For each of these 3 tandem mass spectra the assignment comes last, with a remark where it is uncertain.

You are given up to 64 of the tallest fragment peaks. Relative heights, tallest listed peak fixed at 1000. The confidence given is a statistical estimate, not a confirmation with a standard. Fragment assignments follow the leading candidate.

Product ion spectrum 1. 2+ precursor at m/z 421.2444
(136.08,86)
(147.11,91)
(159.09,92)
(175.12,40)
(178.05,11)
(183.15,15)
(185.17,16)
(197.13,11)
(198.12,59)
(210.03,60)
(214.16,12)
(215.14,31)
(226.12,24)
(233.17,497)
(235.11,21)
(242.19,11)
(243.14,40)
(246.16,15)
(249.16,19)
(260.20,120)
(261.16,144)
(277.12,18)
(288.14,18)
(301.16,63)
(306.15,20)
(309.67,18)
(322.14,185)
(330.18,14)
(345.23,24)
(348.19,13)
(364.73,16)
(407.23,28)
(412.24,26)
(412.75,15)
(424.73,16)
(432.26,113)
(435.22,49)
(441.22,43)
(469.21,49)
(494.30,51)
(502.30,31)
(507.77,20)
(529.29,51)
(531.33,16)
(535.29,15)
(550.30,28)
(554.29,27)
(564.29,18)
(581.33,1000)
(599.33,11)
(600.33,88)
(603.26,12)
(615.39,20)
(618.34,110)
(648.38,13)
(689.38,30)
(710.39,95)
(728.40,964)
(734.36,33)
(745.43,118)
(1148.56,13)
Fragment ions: 136.08 [Imm-Y]; 147.11 [y_1]; 233.17 [a_2]; 235.11 [internal FS]; 242.19 [y_2-H2O]; 260.20 [y_2]; 261.16 [b_2]; 288.14 [internal FSA-H2O]; 306.15 [internal FSA]; 322.14 [internal SAY]; 330.18 [b_3-H2O]; 348.19 [b_3]; 412.24 [prec-H2O 2+]; 469.21 [internal FSAY]; 494.30 [y_4]; 581.33 [y_5]; 710.39 [y_6-H2O]; 728.40 [y_6]
Suggested sequence: IFSAYIK
Certainty: 0.70

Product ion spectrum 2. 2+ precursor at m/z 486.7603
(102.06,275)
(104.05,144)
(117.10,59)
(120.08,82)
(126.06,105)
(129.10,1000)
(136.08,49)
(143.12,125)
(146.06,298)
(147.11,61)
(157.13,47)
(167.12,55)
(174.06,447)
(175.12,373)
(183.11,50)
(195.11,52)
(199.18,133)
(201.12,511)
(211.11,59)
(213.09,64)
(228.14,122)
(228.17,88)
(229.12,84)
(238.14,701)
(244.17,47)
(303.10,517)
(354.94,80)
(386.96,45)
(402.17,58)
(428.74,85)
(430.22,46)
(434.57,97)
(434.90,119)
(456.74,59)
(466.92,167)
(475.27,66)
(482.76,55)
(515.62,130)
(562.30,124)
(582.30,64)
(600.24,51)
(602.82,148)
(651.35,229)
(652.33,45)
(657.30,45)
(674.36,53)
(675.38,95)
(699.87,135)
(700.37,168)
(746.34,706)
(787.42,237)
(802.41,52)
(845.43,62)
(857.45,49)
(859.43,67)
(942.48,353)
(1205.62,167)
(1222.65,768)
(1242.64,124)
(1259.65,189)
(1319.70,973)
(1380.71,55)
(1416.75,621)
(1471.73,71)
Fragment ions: 175.12 [y_1]; 199.18 [a_2]; 430.22 [y_7 2+]; 746.34 [y_6]; 859.43 [y_7]
Suggested sequence: ILNDVQDR
Certainty: 0.35

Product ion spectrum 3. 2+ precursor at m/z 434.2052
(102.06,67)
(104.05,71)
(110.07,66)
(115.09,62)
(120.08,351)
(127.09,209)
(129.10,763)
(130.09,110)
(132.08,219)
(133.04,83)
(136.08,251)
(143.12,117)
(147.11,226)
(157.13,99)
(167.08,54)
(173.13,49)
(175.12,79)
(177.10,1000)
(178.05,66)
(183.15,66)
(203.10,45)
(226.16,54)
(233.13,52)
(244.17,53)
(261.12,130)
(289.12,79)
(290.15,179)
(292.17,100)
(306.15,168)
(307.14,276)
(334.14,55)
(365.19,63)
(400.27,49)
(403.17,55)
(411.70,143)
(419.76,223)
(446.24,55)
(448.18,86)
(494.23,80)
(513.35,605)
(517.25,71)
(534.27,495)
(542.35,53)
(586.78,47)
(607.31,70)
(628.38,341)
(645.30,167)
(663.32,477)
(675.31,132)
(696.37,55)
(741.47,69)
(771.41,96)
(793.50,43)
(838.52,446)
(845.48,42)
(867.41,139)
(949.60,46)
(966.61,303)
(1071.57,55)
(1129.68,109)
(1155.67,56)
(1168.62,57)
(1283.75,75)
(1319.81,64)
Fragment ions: no ion series assigned
Suggested sequence: none found

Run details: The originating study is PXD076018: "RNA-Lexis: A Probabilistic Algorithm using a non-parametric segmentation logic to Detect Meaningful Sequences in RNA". Organism: Homo sapiens. RNA pull-down; on-bead reduction (DTT), alkylation (iodoacetamide) in urea, trypsin digestion overnight; Evosep One 30 samples/day (44 min) on 15 cm C18 column; Orbitrap Exploris 480, positive mode, top-20 HCD data-dependent acquisition. The peptides come from proteins digested with trypsin. Instrument for these spectra: Orbitrap Exploris 480. Peaks come from MaxQuant's processed lists, in which most multiply charged fragments are given as 1+.